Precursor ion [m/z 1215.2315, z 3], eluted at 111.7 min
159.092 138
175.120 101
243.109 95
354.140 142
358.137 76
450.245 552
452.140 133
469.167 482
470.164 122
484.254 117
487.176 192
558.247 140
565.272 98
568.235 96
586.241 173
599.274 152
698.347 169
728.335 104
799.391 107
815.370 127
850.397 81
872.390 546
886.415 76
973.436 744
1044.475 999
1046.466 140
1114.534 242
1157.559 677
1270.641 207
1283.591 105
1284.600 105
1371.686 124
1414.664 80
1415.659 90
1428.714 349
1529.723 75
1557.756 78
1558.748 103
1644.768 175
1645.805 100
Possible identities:
#1 EGGQDVPSNK(+57.02)DVTSLDWNSEGTLLATGSYDGFAR 0.45
#2 EGGQDVPSNKD(+57.02)VTSLDWNSEGTLLATGSYDGFAR 0.20
Precursor neutral mass: 3642.673 Da
Assignments (top candidate):
159.092 138 immonium W
175.120 101 y1+
243.109 95 int GGQ
354.140 142 b4-H2O+
358.137 76 int GGQD
450.245 552 y4+
452.140 133 n/a
469.167 482 b5-H2O+
470.164 122 n/a
484.254 117 int PSNK(+57.02)
487.176 192 b5+
558.247 140 a6+
565.272 98 y5+
568.235 96 b6-H2O+
586.241 173 b6+
599.274 152 int PSNK(+57.02)D
698.347 169 int PSNK(+57.02)DV
728.335 104 y6+
799.391 107 n/a
815.370 127 y7+
850.397 81 b16++
872.390 546 y8+
886.415 76 n/a
973.436 744 y9+
1044.475 999 y10+
1046.466 140 n/a
1114.534 242 n/a
1157.559 677 y11+
1270.641 207 y12+
1283.591 105 b12+
1284.600 105 b12+ isotope
1371.686 124 y13+
1414.664 80 n/a
1415.659 90 n/a
1428.714 349 y14+
1529.723 75 y28++
1557.756 78 y15+
1558.748 103 y15+ isotope
1644.768 175 y16+
1645.805 100 n/a

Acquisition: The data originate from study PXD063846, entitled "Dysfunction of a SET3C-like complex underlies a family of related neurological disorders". Organism: Mus musculus. The sample: strain: Flp-In T-REx 293; material: cells; genotype: TBLR1 knockout; treatment: bait: wild-type TBLR1-mCherry. Protein digestion was performed with trypsin. Peptides were fragmented with HCD.